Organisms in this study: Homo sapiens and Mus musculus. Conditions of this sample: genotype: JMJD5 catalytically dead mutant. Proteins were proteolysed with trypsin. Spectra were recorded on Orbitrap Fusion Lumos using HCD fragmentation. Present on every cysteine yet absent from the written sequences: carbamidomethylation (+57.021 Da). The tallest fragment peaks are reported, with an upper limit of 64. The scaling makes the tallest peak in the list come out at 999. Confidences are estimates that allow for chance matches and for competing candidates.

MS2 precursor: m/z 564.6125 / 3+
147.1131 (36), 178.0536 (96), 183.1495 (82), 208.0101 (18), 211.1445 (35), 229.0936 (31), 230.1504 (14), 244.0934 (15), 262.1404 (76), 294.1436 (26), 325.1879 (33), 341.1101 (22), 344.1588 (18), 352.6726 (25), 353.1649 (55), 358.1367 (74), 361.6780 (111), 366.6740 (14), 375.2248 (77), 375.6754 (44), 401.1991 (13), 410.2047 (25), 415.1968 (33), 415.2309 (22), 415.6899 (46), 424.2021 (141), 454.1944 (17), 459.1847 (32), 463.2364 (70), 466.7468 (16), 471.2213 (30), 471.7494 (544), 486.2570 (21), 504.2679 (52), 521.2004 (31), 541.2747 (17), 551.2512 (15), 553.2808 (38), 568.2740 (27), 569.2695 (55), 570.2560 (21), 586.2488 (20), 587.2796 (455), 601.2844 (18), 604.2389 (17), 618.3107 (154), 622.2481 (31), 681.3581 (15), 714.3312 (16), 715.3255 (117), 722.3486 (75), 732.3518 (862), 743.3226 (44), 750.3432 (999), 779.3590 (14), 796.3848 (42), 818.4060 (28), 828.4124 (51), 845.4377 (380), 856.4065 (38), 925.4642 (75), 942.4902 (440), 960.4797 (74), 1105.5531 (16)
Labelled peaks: [(750.3432, "b7"), (732.3518, "y6"), (471.7494, "y8++"), (587.2796, "b6"), (942.4902, "y8"), (845.4377, "y7"), (618.3107, "y5"), (424.2021, "b8++"), (715.3255, "y6-NH3"), (183.1495, "internal PL-CO"), (375.2248, "y3"), (262.1404, "y2"), (722.3486, "a7"), (925.4642, "y8-NH3"), (358.1367, "internal NNE"), (960.4797, "b9"), (463.2364, "y8-NH3++"), (569.2695, "b6-H2O"), (504.2679, "y4"), (828.4124, "y7-NH3"), (415.6899, "b8-NH3++"), (375.6754, "b7++"), (553.2808, "y9++"), (147.1131, "y1"), (211.1445, "internal PL"), (325.1879, "internal PLN"), (415.1968, "b8-H2O++"), (229.0936, "internal NN"), (471.2213, "internal LNNE"), (568.2740, "internal PLNNE"), (294.1436, "b6++"), (415.2309, "b4"), (486.2570, "y4-H2O"), (570.2560, "b6-NH3"), (601.2844, "y5-NH3"), (344.1588, "internal TGQG"), (1105.5531, "y9"), (681.3581, "internal PLNNEL"), (244.0934, "internal NE"), (230.1504, "b2")]
Proposed sequence: KTGQGDYPLNNELDK
P(correct): 0.99
Competing matches: none close
PTMs: none; Calculated mass: 1690.8162 Da; Precursor mass error: -0.3 ppm; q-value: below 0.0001